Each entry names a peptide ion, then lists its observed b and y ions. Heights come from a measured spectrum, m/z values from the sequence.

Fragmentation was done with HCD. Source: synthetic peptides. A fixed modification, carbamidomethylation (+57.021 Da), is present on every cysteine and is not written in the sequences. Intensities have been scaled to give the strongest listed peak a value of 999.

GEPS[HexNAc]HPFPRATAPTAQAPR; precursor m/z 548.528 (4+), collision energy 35
175.119 20 y1
187.071 60 b2
272.172 30 y2
284.124 10 b3
343.209 30 y3
370.706 20 y7 2+
471.267 40 y4
494.272 10 y14 3+
539.958 100 y15 3+
542.305 40 y5
618.844 60 y12 2+
643.352 20 y6
692.378 50 y13 2+
740.405 50 y7
740.905 999 y14 2+
809.434 90 y15 2+
811.442 10 y8
912.490 10 y9
983.527 20 y10

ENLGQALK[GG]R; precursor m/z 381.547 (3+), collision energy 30
175.119 390 y1
209.132 20 y2 2+
244.093 220 b2
265.674 90 y3 2+
301.193 80 y4 2+
357.177 20 b3
365.222 120 y5 2+
393.733 50 y6 2+
414.198 20 b4
417.257 739 y2
450.275 30 y7 2+
530.341 589 y3
542.257 30 b5
601.378 999 y4
613.294 20 b6
729.437 150 y5
786.458 240 y6

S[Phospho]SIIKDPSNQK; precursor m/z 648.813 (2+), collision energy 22
147.113 30 y1
275.171 20 y2
368.122 150 b3
389.214 20 y3
408.714 20 y7 2+
465.256 80 y8 2+
481.206 70 b4
521.798 40 y9 2+
565.314 110 y10 2+
573.299 999 y5
688.326 160 y6
724.328 579 b6
816.421 170 y7
929.505 150 y8
1022.455 20 b9
1150.514 40 b10

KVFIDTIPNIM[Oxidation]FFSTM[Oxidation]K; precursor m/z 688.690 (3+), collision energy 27
147.113 40 y1
228.171 20 b2
294.148 50 y2
375.239 20 b3
388.686 30 y6 2+
395.196 60 y3
457.771 20 b8 2+
462.204 80 y7 2+
482.228 200 y4
488.323 70 b4
514.792 30 b9 2+
518.746 110 y8 2+
571.334 70 b10 2+
603.350 80 b5
624.294 999 y10 2+
629.296 240 y5
644.852 40 b11 2+
680.836 20 y11 2+
704.398 290 b6
776.365 410 y6
817.482 779 b7
923.400 290 y7
1028.578 280 b9
1036.484 70 y8
1141.662 60 b10
1150.527 50 y9
1247.580 140 y10
1288.697 20 b11

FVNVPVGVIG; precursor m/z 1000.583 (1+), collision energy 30
189.123 70 y2
247.144 220 b2
345.213 30 y4
361.187 999 b3
460.255 220 b4
541.334 739 y6
557.308 70 b5
640.403 30 y7
713.398 150 b7
812.466 110 b8

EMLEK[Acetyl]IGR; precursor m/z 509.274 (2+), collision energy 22
175.119 70 y1
232.140 999 y2
258.169 10 y4 2+
261.090 320 b2
322.690 130 y5 2+
345.224 679 y3
374.174 80 b3
379.232 749 y6 2+
444.752 80 y7 2+
503.217 60 b4
515.330 749 y4
644.373 769 y5
673.323 60 b5
757.457 699 y6
786.407 40 b6
843.428 10 b7
888.497 20 y7

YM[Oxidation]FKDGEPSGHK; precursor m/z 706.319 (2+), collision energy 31
147.113 294 y1
284.172 411 y2
311.106 764 b2
341.193 176 y3
458.174 118 b3
477.736 176 y9 2+
525.278 999 y5
551.270 411 y10 2+
624.788 470 y11 2+
633.266 235 b11 2+
701.296 176 b5
711.342 588 y7
826.369 999 y8
887.360 294 b7
954.464 529 y9
1101.532 999 y10
1128.467 118 b10

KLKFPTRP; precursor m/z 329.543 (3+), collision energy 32
116.071 60 y1
235.640 290 y4 2+
242.186 200 b2
272.172 80 y2
370.281 40 b3
373.219 619 y3
429.763 10 y7 2+
470.272 999 y4
617.341 330 y5
745.436 20 y6

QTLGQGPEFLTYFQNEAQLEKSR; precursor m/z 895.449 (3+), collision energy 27
175.119 30 y1
230.114 300 b2
262.151 90 y2
343.198 90 b3
390.246 90 y3
400.219 240 b4
416.238 20 y7 2+
519.289 70 y4
528.278 80 b5
537.781 40 y9 2+
585.299 30 b6
601.810 50 y10 2+
632.373 70 y5
675.344 110 y11 2+
756.876 100 y12 2+
760.431 50 y6
807.400 200 y13 2+
811.394 20 b8
831.468 110 y7
863.942 170 y14 2+
937.476 120 y15 2+
958.463 20 b9
960.511 80 y8
1001.997 20 y16 2+
1050.523 420 y17 2+
1071.547 40 b10
1074.554 130 y9
1079.034 999 y18 2+
1143.063 90 y19 2+
1171.574 350 y20 2+
1202.612 90 y10
1228.116 250 y21 2+
1278.640 20 y22 2+
1349.681 90 y11
1512.744 70 y12
1613.792 60 y13